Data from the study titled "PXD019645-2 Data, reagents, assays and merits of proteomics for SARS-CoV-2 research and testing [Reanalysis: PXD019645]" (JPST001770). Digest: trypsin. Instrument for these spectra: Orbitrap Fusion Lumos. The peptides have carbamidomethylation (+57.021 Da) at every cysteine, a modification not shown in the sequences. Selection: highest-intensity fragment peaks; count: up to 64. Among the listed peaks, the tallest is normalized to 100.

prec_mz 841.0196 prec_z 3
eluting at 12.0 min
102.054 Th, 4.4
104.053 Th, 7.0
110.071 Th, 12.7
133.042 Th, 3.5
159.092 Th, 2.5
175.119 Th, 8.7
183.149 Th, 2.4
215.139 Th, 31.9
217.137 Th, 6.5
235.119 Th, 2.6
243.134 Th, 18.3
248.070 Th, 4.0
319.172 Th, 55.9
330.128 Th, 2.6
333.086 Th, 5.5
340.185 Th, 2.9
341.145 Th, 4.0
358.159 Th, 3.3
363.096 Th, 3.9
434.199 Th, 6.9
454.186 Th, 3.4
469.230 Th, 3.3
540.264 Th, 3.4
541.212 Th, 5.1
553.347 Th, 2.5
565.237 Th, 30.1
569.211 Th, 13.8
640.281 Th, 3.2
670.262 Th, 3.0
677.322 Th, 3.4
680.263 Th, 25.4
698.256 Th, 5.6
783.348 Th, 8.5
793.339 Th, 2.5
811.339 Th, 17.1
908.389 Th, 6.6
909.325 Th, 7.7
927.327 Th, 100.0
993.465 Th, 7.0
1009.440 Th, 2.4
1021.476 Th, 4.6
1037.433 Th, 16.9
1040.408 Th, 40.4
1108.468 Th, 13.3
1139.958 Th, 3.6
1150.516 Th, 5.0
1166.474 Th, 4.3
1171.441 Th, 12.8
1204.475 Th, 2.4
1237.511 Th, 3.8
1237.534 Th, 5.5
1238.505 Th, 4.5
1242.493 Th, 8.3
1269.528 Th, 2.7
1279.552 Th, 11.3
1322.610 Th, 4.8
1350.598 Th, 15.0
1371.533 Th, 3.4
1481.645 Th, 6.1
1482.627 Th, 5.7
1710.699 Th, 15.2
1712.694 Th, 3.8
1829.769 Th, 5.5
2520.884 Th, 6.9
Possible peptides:
  LEDGCVHPLEEAMLSCDMDGSR | very high, 99%
Molecular formula: C100H161N29O39S4; Error: -0.8 ppm; Matched intensity: 80%; Backbone bonds with an ion: 16 of 21; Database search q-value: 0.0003
Fragment annotation:
mz,ion
102.054,imm E
104.053,imm M
110.071,imm H
133.042,imm C(cam)
175.119,y1
215.139,a2
235.119,HP internal
243.134,b2
248.070,SC internal
319.172,y3
330.128,EEA internal
333.086,DGC internal
340.185,PLE internal
358.159,b3
363.096,SCD internal
434.199,y4
454.186,GCVH internal
469.230,PLEE internal
540.264,PLEEA internal
565.237,y5
640.281,b11^2+
680.263,y6
783.348,a7
811.339,b7
908.389,b8
909.325,y8-18
927.327,y8
1021.476,b9
1040.408,y9
1139.958,y20^2+
1150.516,b10
1171.441,y10
1204.475,y21^2+
1242.493,y11
1279.552,b11
1350.598,b12
1371.533,y12
1481.645,b13
1710.699,y15
1829.769,y16-18